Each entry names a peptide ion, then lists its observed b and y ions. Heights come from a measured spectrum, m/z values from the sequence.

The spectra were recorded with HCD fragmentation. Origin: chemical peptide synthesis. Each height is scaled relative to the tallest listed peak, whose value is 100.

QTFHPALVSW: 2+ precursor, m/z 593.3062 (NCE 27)
205.097 62 y1
292.129 100 y2
341.669 3 b6^2
391.198 3 y3
398.211 7 b7^2
447.745 2 b8^2
491.261 6 b9^2
514.241 8 b4
672.372 5 y6
682.331 4 b6
795.415 24 b7
894.483 55 b8
956.499 3 y8
981.515 28 b9

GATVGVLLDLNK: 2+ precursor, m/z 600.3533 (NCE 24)
129.066 2 b2
147.113 4 y1
230.114 25 b3
261.156 7 y2
329.182 14 b4
374.240 6 y3
386.203 7 b5
485.272 10 b6
485.800 7 y9^2
489.267 23 y4
536.324 10 y10^2
598.356 8 b7
602.351 28 y5
711.440 4 b8
715.435 44 y6
814.503 19 y7
826.467 2 b9
871.525 100 y8
939.551 1 b10
970.593 15 y9
1071.641 3 y10

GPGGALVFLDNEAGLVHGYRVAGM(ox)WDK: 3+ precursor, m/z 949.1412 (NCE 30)
147.113 11 y1
155.081 16 b2
212.103 19 b3
262.140 5 y2
269.124 14 b4
340.162 57 b5
448.219 5 y3
453.246 68 b6
552.314 35 b7
652.276 11 y5
668.317 3 y11^2
699.382 16 b8
802.904 5 y14^2
838.422 14 y15^2
959.965 27 y17^2
978.483 3 y8
1017.479 32 y18^2
1074.021 38 y19^2
1147.555 100 y20^2
1197.089 62 y21^2
1198.567 32 y10
1253.631 30 y22^2
1317.660 5 y24^2
1335.626 19 y11
1434.695 5 y12
1604.800 5 y14

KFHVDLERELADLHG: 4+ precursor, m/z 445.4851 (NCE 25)
213.098 38 y2
314.166 15 b5^2
326.182 54 y3
413.230 46 b3
456.237 15 y12^3
485.253 23 b12^3
501.923 15 y13^3
512.246 15 y5
520.262 31 y9^2
550.946 77 y14^3
576.804 69 y10^2
577.801 15 b9^2
625.330 8 y6
634.318 100 y11^2
683.852 23 y12^2
727.375 31 b12^2

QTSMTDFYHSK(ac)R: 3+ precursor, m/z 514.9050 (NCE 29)
175.119 6 y1
230.114 4 b2
285.161 21 y4^2
345.224 4 y2
366.693 12 y5^2
432.257 33 y3
440.227 28 y6^2
497.741 25 y7^2
548.265 100 y8^2
569.315 45 y4
613.785 27 y9^2
657.301 42 y10^2
707.825 9 y11^2
732.379 18 y5
879.447 8 y6
994.474 7 y7
1095.522 7 y8

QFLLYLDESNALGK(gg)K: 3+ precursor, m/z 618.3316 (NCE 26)
147.113 15 y1
276.134 18 b2
315.700 4 y5^2
372.722 6 y6^2
389.218 11 b3
416.238 12 y7^2
446.272 86 y3
480.759 8 y8^2
502.302 13 b4
538.273 21 y9^2
559.356 84 y4
594.815 50 y10^2
630.393 43 y5
665.366 21 b5
676.346 100 y11^2
732.888 49 y12^2
744.436 35 y6
778.450 11 b6
789.430 35 y13^2
831.468 30 y7
862.965 7 y14^2
893.477 14 b7
960.511 14 y8
1022.519 6 b8
1075.538 26 y9
1109.551 3 b9
1188.622 7 y10
1223.594 3 b10
1294.631 4 b11
1351.685 3 y11

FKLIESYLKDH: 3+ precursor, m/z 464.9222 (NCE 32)
156.077 100 y1
271.104 45 y2
276.171 18 b2
338.177 7 y5^2
381.693 10 y6^2
389.255 22 b3
399.199 64 y3
446.214 12 y7^2
502.756 21 y8^2
512.283 54 y4
559.298 24 y9^2
623.346 20 y10^2
675.346 24 y5
718.413 7 b6
762.378 52 y6
891.421 70 y7
1004.505 18 y8

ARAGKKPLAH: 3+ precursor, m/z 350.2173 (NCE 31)
156.077 100 y1
219.129 46 y4^2
227.114 63 y2
228.146 12 b2
283.176 5 y5^2
299.183 4 b3
306.701 34 b6^2
340.198 25 y3
355.227 3 b7^2
356.204 17 b4
411.769 3 b8^2
437.251 64 y4
447.288 5 b9^2
484.299 73 b5
565.346 3 y5
612.394 22 b6

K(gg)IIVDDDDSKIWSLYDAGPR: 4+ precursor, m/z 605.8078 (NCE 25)
175.119 2 y1
258.132 5 y5^2
272.172 5 y2
329.193 36 y3
339.664 24 y6^2
356.229 12 b2
396.206 3 y7^2
399.721 2 b6^2
400.230 54 y4
439.722 2 y8^2
469.313 16 b3
515.257 100 y5
568.382 13 b4
622.312 4 b10^2
678.321 68 y6
678.854 9 b11^2
683.409 7 b5
696.867 4 y12^2
754.381 8 y13^2
771.894 10 b12^2
791.405 6 y7
811.894 4 y14^2
815.410 46 b13^2
871.952 51 b14^2
878.437 4 y8
926.921 6 y16^2
953.483 4 b15^2
1010.997 6 b16^2

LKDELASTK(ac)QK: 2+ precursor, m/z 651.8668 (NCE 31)
147.113 6 y1
242.186 24 b2
275.171 7 y2
357.213 14 b3
445.277 13 y3
486.256 10 b4
546.325 12 y4
595.325 48 y10^2
599.340 7 b5
633.357 39 y5
670.377 6 b6
704.394 57 y6
757.409 2 b7
817.478 30 y7
946.520 24 y8
1028.562 2 b9
1061.547 100 y9
1156.621 2 b10
1189.642 2 y10

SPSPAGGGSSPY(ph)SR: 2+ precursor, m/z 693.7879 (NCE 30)
175.119 2 y1
185.092 24 b2
272.124 13 b3
369.177 2 b4
440.214 6 b5
474.185 1 y9^2
497.235 3 b6
509.703 2 y10^2
554.257 2 b7
558.229 100 y11^2
601.746 30 y12^2
602.233 27 y4
611.278 1 b8
650.272 10 y13^2
689.265 11 y5
698.310 1 b9
776.297 7 y6
785.342 2 b10
833.319 11 y7
890.340 14 y8
947.362 40 y9
1018.399 20 y10
1115.452 31 y11
1202.484 14 y12

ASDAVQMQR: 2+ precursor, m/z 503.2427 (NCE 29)
159.076 20 b2
175.119 18 y1
274.103 41 b3
303.178 10 y2
331.176 5 y5^2
345.140 24 b4
434.218 31 y3
444.209 7 b5
562.277 100 y4
572.267 3 b6
661.345 58 y5
732.382 37 y6
847.409 43 y7
934.441 6 y8

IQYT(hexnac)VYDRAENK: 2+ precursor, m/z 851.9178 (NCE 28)
147.113 4 y1
242.150 100 b2
261.156 40 y2
405.213 11 b3
617.337 33 y5
732.363 9 y6
895.427 49 y7
994.495 40 y8
1461.686 10 y10

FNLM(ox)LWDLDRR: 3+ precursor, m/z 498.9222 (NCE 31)
166.114 18 y2^2
175.119 14 y1
262.119 58 b2
280.169 30 y4^2
331.220 49 y2
337.683 8 y5^2
375.203 4 b3
430.722 28 y6^2
446.247 1 y3
487.264 67 y7^2
522.238 2 b4
559.331 10 y4
560.782 51 y8^2
617.324 100 y9^2
674.358 74 y5
860.437 1 y6